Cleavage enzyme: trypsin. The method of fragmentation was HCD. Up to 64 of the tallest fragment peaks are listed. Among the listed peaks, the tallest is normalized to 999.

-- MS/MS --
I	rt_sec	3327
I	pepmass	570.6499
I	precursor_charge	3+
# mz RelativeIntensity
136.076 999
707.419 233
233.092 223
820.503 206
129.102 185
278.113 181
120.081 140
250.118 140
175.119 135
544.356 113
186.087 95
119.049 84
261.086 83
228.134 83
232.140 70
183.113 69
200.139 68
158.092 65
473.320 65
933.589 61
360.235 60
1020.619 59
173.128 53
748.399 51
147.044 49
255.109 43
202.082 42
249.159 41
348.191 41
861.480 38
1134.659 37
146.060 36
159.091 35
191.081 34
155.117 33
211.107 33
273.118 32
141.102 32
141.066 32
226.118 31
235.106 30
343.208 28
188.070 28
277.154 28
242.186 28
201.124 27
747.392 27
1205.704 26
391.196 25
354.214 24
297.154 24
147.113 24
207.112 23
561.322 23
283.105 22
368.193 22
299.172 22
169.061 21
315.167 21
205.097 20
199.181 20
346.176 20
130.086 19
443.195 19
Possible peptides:
* YNLNANSIIYALKGR	tentative, 50%
* YNLNANSILYALKGR	tentative, 50%
Labelled peaks (first sequence): 136.08 imm Y; 158.09 y1-NH3; 173.13 internal-SI-CO; 175.12 y1; 183.11 internal-SI-H2O; 186.09 internal-NA; 200.14 internal-NL-CO; 201.12 internal-SI; 202.08 internal-NS; 207.11 internal-YA-CO; 228.13 internal-NL; 232.14 y2; 235.11 internal-YA; 242.19 internal-LK; 249.16 internal-IY-CO; 250.12 a2; 255.11 internal-ANS-H2O; 261.09 b2-NH3; 273.12 internal-ANS; 277.15 internal-IY; 278.11 b2; 297.15 internal-NSI-H2O; 299.17 internal-LNA; 315.17 internal-NSI; 343.21 y3-NH3; 348.19 internal-IYA; 354.21 y6++; 360.24 y3; 391.20 b3; 473.32 y4; 544.36 y5; 707.42 y6; 820.50 y7; 933.59 y8; 1020.62 y9; 1134.66 y10; 1205.70 y11